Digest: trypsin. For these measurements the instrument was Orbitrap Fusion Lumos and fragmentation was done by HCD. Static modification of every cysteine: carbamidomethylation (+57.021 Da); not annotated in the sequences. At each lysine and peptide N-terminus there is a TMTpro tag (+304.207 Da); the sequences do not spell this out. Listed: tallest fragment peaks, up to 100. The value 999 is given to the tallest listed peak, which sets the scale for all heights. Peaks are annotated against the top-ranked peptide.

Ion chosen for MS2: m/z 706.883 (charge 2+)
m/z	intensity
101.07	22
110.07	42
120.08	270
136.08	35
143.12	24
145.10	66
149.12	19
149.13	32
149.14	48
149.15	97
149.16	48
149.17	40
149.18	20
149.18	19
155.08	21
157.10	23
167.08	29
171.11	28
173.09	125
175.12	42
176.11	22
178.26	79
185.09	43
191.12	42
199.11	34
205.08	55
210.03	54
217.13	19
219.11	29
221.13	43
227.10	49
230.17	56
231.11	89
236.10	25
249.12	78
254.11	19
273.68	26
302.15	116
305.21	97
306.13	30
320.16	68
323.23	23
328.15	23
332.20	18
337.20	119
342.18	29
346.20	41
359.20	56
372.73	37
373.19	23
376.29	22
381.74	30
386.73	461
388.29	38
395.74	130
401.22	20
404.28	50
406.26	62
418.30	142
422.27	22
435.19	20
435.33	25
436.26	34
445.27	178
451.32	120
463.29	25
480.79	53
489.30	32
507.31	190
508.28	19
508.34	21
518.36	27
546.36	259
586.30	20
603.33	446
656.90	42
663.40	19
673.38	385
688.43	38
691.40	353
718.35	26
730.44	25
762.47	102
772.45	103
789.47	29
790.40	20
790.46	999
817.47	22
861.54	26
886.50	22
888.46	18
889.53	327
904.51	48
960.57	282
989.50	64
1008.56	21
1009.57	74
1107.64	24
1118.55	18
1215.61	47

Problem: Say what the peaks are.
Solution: 120.08 -> imm. F | 205.08 -> y2 | 302.15 -> int(AFT-18) | 305.21 -> tag ion | 306.13 -> y3 | 320.16 -> int(AFT) | 406.26 -> b1 | 435.19 -> y4-18 | 489.30 -> b2-18 | 507.31 -> b2 | 663.40 -> a4 | 673.38 -> b4-18 | 691.40 -> b4 | 762.47 -> a5 | 772.45 -> b5-18 | 790.46 -> b5 | 861.54 -> a6 | 889.53 -> b6 | 960.57 -> b7 | 1107.64 -> b8

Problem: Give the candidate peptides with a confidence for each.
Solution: TTPSVVAFTAD
Confidence in the match: 99%
Not ruled out: none in contention

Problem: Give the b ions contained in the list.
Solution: b1, b2, b4, b5, b6, b7 and b8.

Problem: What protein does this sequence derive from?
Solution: Stress-70 protein, mitochondrial (Hspa9, P38647), residues 86 to 96.

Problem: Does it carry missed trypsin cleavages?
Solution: None were missed.

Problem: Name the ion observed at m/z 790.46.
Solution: At m/z 790.46 the ion is b5, which denotes the first 5 residues (TTPSV), charge 1+.